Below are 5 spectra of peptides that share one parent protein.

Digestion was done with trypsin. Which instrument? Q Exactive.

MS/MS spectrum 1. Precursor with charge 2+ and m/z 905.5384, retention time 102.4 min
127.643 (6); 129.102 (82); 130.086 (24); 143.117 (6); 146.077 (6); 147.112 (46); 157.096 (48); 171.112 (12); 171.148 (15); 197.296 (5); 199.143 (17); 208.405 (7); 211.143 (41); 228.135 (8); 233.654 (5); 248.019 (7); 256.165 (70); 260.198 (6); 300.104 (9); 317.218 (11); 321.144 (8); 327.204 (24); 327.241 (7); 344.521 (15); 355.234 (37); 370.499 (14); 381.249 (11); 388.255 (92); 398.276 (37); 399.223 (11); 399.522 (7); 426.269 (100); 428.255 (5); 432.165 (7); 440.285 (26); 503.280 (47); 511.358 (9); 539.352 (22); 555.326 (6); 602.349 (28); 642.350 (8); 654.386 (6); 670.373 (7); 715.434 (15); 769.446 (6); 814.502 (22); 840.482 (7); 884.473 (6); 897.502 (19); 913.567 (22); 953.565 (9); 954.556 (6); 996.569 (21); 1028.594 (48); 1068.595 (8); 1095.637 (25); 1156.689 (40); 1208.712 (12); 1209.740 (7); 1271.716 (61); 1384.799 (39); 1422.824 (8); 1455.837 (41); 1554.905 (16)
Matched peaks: 129.102 -> a2, 130.086 -> y1-NH3, 143.117 -> VA-CO internal, 147.112 -> y1, 157.096 -> b2, 171.112 -> VA internal, 171.148 -> VV-CO internal, 199.143 -> VV internal, 256.165 -> b3, 260.198 -> y2, 317.218 -> y3, 355.234 -> b4, 388.255 -> y4, 398.276 -> a5, 399.223 -> VAID internal, 426.269 -> b5, 503.280 -> y5, 511.358 -> a6, 539.352 -> b6, 602.349 -> y6, 654.386 -> b7, 715.434 -> y7, 769.446 -> y15-NH3(2+), 814.502 -> y8, 897.502 -> b9, 913.567 -> y9, 996.569 -> b10, 1028.594 -> y10, 1095.637 -> b11, 1156.689 -> y11, 1208.712 -> b12, 1271.716 -> y12, 1384.799 -> y13, 1422.824 -> b14, 1455.837 -> y14, 1554.905 -> y15
Proposed sequence: GVVVAIDKDVVLVDAGLK, probability 0.99

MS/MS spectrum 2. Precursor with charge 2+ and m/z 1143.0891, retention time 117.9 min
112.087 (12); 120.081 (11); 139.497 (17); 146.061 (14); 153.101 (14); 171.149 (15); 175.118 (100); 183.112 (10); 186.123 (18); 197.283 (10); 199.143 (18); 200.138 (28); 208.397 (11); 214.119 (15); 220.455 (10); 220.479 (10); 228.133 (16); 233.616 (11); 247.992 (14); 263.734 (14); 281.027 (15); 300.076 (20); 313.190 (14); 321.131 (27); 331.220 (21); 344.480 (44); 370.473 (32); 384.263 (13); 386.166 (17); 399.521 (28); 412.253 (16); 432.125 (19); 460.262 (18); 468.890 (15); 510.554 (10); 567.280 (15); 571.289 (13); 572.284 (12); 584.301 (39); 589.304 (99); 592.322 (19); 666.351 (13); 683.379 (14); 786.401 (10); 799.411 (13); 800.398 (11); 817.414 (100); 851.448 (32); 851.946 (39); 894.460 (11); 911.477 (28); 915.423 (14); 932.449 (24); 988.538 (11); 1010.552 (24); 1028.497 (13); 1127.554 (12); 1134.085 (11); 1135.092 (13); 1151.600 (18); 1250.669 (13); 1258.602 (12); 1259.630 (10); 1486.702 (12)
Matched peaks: 112.087 -> Imm-R-NH3, 171.149 -> a2, 175.118 -> y1, 186.123 -> VN-CO internal, 199.143 -> b2, 214.119 -> VN internal, 313.190 -> b3, 331.220 -> y2, 384.263 -> a4, 386.166 -> NVGD internal, 412.253 -> b4, 460.262 -> y3, 567.280 -> b6-NH3, 571.289 -> y4-H2O, 572.284 -> y4-NH3, 584.301 -> b6, 589.304 -> y4, 666.351 -> b7-NH3, 683.379 -> b7, 799.411 -> y6-H2O, 800.398 -> y6-NH3, 817.414 -> y6, 851.448 -> y14(2+), 851.946 -> y14(2+) 13C, 894.460 -> b9-NH3, 911.477 -> b9, 915.423 -> y7-NH3, 932.449 -> y7, 1010.552 -> b10, 1028.497 -> y8-NH3, 1127.554 -> y9-NH3, 1134.085 -> parent-H2O(2+), 1258.602 -> y10-NH3, 1486.702 -> y12-NH3
Proposed sequence: VVNVGDVVEVMVLDIDEERR, probability 0.99

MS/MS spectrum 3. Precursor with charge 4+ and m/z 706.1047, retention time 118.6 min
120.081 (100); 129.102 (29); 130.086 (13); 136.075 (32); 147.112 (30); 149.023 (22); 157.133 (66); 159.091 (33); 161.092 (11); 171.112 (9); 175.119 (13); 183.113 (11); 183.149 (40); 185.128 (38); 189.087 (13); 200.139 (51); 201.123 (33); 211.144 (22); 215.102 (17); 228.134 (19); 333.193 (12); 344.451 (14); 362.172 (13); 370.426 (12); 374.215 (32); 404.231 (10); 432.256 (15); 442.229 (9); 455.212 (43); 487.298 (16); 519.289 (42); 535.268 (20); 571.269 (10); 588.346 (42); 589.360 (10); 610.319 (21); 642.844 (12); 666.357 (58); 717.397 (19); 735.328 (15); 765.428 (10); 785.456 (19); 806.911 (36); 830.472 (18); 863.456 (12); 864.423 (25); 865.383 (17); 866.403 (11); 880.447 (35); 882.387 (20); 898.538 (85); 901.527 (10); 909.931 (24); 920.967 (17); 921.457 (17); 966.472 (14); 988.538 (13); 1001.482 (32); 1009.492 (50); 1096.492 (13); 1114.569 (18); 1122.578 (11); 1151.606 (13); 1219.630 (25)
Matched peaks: 120.081 -> Imm-F, 129.102 -> y1-H2O, 130.086 -> y1-NH3, 136.075 -> Imm-Y, 147.112 -> y1, 159.091 -> Imm-W, 200.139 -> a2, 228.134 -> b2, 333.193 -> y2, 362.172 -> FVD internal, 404.231 -> y3, 535.268 -> y4, 642.844 -> y11(2+), 735.328 -> b7, 806.911 -> y15(2+), 863.456 -> y16(2+), 864.423 -> y7, 865.383 -> b8-NH3, 882.387 -> b8, 920.967 -> y17(2+), 1001.482 -> y8, 1096.492 -> b10, 1114.569 -> y9
Proposed sequence: NLTDYGAFVDLGGVDGLLHITDMAWK, probability 0.99

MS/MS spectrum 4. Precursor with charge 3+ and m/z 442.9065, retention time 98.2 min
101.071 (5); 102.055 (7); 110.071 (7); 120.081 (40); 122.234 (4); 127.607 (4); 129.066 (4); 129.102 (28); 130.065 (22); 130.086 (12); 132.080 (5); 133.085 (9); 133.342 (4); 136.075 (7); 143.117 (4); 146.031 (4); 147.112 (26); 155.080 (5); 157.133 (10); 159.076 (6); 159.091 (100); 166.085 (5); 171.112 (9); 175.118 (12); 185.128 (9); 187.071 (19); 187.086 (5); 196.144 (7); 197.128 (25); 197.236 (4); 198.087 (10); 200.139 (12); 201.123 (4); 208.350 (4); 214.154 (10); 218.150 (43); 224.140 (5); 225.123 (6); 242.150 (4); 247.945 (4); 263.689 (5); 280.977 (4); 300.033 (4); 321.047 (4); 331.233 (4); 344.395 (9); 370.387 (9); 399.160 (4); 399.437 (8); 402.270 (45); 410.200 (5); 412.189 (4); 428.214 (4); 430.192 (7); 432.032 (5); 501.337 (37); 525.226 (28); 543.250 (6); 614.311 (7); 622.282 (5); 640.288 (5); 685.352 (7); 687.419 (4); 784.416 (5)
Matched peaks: 101.071 -> a1, 102.055 -> Imm-E, 129.102 -> y1-H2O, 130.086 -> y1-NH3, 143.117 -> LG-CO internal, 147.112 -> y1, 157.133 -> AI-CO internal, 159.076 -> GE-CO internal, 159.091 -> Imm-W, 171.112 -> LG internal, 185.128 -> AI internal, 187.071 -> GE internal, 200.139 -> y2-H2O, 201.123 -> y2-NH3, 214.154 -> a2, 218.150 -> y2, 224.140 -> b2-H2O, 225.123 -> b2-NH3, 242.150 -> b2, 331.233 -> y3, 402.270 -> y4, 410.200 -> b4-H2O, 428.214 -> b4, 501.337 -> y5, 525.226 -> b5-H2O, 622.282 -> b6-H2O, 640.288 -> b6, 687.419 -> y6
Proposed sequence: QLGEDPWVAIAK, probability 0.99

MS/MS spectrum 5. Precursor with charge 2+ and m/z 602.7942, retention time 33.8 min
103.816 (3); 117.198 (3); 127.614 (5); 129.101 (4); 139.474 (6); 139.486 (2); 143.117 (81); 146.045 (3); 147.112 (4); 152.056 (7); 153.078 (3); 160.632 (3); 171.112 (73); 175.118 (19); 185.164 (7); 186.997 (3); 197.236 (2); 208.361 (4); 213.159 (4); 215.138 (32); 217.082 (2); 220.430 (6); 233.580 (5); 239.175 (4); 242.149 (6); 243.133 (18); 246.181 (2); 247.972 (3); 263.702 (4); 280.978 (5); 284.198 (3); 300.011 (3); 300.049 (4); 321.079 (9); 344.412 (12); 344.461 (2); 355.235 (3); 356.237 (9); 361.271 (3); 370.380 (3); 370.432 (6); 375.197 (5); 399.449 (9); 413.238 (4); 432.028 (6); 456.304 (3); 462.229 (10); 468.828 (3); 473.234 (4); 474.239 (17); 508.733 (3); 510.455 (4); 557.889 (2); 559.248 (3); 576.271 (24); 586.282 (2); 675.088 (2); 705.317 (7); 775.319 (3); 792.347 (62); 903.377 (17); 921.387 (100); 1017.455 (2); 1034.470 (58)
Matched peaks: 143.117 -> a2, 171.112 -> b2, 175.118 -> y1, 185.164 -> VI-CO internal, 213.159 -> VI internal, 215.138 -> IE-CO internal, 217.082 -> ES internal, 243.133 -> IE internal, 284.198 -> b3, 375.197 -> y3, 413.238 -> b4, 462.229 -> y4, 508.733 -> y9-H2O(2+), 559.248 -> y5-NH3, 576.271 -> y5, 705.317 -> y6, 775.319 -> y7-NH3, 792.347 -> y7, 903.377 -> y8-H2O, 921.387 -> y8, 1034.470 -> y9
Proposed sequence: AVIESENSAER, probability 0.99

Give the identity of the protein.
Small ribosomal subunit protein bS1 (rpsA, P0AG69, Escherichia coli).

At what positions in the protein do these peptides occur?
GVVVAIDKDVVLVDAGLK (26-43), AVIESENSAER (172-182), NLTDYGAFVDLGGVDGLLHITDMAWK (201-226), QLGEDPWVAIAK (261-272), VVNVGDVVEVMVLDIDEERR (321-340).

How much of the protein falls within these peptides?
87 of 557 amino acid residues (16%).